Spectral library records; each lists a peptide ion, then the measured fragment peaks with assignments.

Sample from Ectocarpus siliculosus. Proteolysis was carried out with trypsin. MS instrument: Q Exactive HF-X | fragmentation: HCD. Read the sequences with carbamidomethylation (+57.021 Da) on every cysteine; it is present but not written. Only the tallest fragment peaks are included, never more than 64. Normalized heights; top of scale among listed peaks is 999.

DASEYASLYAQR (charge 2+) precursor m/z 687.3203
    102.055 = 52 "E immonium"
    120.081 = 43
    129.102 = 163
    136.076 = 262 "Y immonium"
    141.066 = 51
    147.113 = 33
    159.077 = 413 "a2"
    159.091 = 52
    169.061 = 29 "b2-18"
    171.077 = 37
    175.119 = 246 "y1"
    178.053 = 36
    183.149 = 56
    187.071 = 552 "b2"
    189.087 = 104 "int. SE-28"
    199.071 = 217 "int. SE-18"
    202.107 = 48
    207.112 = 47 "int. YA-28"
    217.082 = 327 "int. SE"
    228.098 = 29
    235.108 = 71 "int. YA"
    238.082 = 36
    246.108 = 49 "a3"
    256.093 = 378 "b3-18"
    265.119 = 43 "int. EY-28"
    270.108 = 75 "int. ASE-18"
    274.103 = 269 "b3"
    286.152 = 51 "y2-17"
    288.119 = 36 "int. ASE"
    293.113 = 33 "int. EY"
    298.103 = 42
    303.177 = 129 "y2"
    305.111 = 36
    322.141 = 29 "int. YAS"
    350.136 = 50
    357.140 = 72
    357.188 = 42 "y3-17"
    362.133 = 72 "int. SEY-18"
    367.125 = 50
    374.214 = 290 "y3"
    375.150 = 30 "a4"
    380.145 = 151 "int. SEY"
    385.135 = 342 "b4-18"
    392.144 = 31
    403.145 = 162 "b4"
    433.171 = 66
    451.182 = 49 "int. ASEY"
    503.171 = 31
    521.182 = 32
    537.277 = 520 "y4"
    538.210 = 29 "a5"
    538.289 = 73
    548.198 = 61 "b5-18"
    566.208 = 54 "b5"
    567.230 = 31
    619.238 = 32 "b6-18"
    650.361 = 247 "y5"
    737.393 = 852 "y6"
    790.427 = 34 "y7-18"
    808.430 = 999 "y7"
    954.475 = 29 "y8-17"
    971.493 = 782 "y8"
    1100.536 = 185 "y9"
    1187.564 = 124 "y10"
Estimated confidence: confident, 99%

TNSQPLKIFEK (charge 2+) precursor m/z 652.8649
    101.071 = 97 "Q immonium"
    102.056 = 97 "E immonium"
    110.072 = 87
    118.033 = 364
    120.081 = 348 "F immonium"
    129.066 = 92
    129.103 = 727 "y1-18"
    130.087 = 114 "y1-17"
    131.082 = 83
    131.118 = 502
    136.076 = 241
    147.113 = 212 "y1"
    157.097 = 126
    162.059 = 999
    175.119 = 370
    178.053 = 86
    194.031 = 87
    208.097 = 74
    210.026 = 108
    216.098 = 404 "b2"
    225.123 = 203
    226.120 = 94
    240.134 = 72
    242.150 = 391
    244.130 = 120
    258.143 = 103 "y2-18"
    299.171 = 120
    303.130 = 129 "b3"
    338.053 = 201
    339.240 = 85
    360.235 = 218
    423.224 = 88 "y3"
    473.320 = 240
    536.310 = 80 "y4"
    552.145 = 85
    553.140 = 81
    608.642 = 174
    608.973 = 154
    609.305 = 90
    636.386 = 230
    644.351 = 76 "precursor-17(2+)"
    656.852 = 87
    657.357 = 159
    714.371 = 77
    714.864 = 112
    770.381 = 92
    779.390 = 164
    783.456 = 94
    848.429 = 77
    848.919 = 107
    856.933 = 207
    857.435 = 650
    874.541 = 358 "y7"
    897.494 = 79
    912.457 = 138
    912.955 = 258
    921.464 = 75
    984.531 = 128
    985.539 = 144
    1055.562 = 166
    1056.565 = 187
    1089.633 = 72 "y9"
    1184.610 = 135
    1185.612 = 194
Estimated confidence: confident, 99%

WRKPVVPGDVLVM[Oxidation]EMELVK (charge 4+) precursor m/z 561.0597
    159.091 = 95 "W immonium"
    166.086 = 96
    175.118 = 94
    184.134 = 162
    199.180 = 73
    202.107 = 977
    216.123 = 152
    245.149 = 95
    246.180 = 175 "y2"
    270.108 = 571 "int. PGD"
    277.085 = 93 "int. M[Oxidation]E"
    284.185 = 289
    284.683 = 431
    302.265 = 72
    320.208 = 87
    325.722 = 78
    341.182 = 176
    346.148 = 85
    359.265 = 99 "y3"
    369.178 = 227 "int. VPGD"
    369.742 = 318
    374.172 = 71 "int. MEL"
    375.225 = 75 "b6-17(2+)"
    383.739 = 78 "b6(2+)"
    384.734 = 124
    416.217 = 117 "y7-64(2+)"
    448.216 = 88 "y7(2+)"
    454.266 = 83
    471.257 = 74
    482.262 = 137 "int. PGDVL"
    485.286 = 310
    488.307 = 127 "y4"
    504.293 = 122
    518.290 = 824 "b9(2+)"
    529.329 = 77
    537.166 = 86 "int. M[Oxidation]EME"
    553.826 = 291
    567.362 = 104
    567.823 = 999 "b10(2+)"
    574.831 = 190
    601.363 = 71
    610.369 = 219
    619.348 = 184 "y5"
    624.366 = 610 "b11(2+)"
    667.403 = 81 "b5"
    673.899 = 193 "b12(2+)"
    685.384 = 90
    699.399 = 78
    738.470 = 101
    748.393 = 376 "y6"
    749.408 = 139
    766.475 = 457 "b6"
    768.470 = 170
    831.425 = 293 "y7-64"
    865.529 = 74
    879.548 = 79
    894.471 = 97
    895.425 = 596 "y7"
    930.497 = 138 "y8-64"
    968.562 = 76
    989.462 = 73
    994.495 = 185 "y8"
    1035.565 = 127 "b9"
    1134.646 = 98 "b10"
Estimated confidence: confident, 99%

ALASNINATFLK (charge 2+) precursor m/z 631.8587
    101.071 = 138
    102.055 = 200
    102.092 = 54
    110.072 = 122
    120.081 = 417 "F immonium"
    123.117 = 276
    129.102 = 412 "y1-18"
    130.086 = 159 "y1-17"
    131.081 = 53
    133.043 = 99
    136.076 = 281
    143.094 = 73
    143.118 = 88
    147.113 = 256 "y1"
    157.134 = 999 "a2"
    159.077 = 101
    162.058 = 790
    164.054 = 135
    166.159 = 72
    173.128 = 66
    175.087 = 63
    175.119 = 132
    185.129 = 785 "b2"
    197.128 = 56
    198.135 = 179
    201.124 = 54
    202.083 = 83
    202.107 = 426
    210.025 = 63
    215.139 = 122
    216.124 = 62
    231.097 = 116
    233.129 = 82
    245.150 = 80
    254.159 = 55
    256.165 = 135 "b3"
    260.197 = 89 "y2"
    273.119 = 70 "int. ASN"
    284.186 = 146
    284.683 = 150
    302.271 = 54
    325.723 = 66
    369.187 = 133
    407.266 = 94 "y3"
    426.246 = 74
    460.221 = 107
    467.226 = 85
    485.286 = 146
    508.316 = 93 "y4"
    516.254 = 98
    527.293 = 54
    579.347 = 72 "y5"
    585.273 = 103
    628.340 = 96
    634.355 = 81
    693.392 = 276 "y6"
    719.382 = 62
    806.482 = 115 "y7"
    822.386 = 52
    919.439 = 91
    920.538 = 90
    933.436 = 57
    1007.555 = 256 "y9"
    1078.587 = 334 "y10"
Estimated confidence: confident, 99%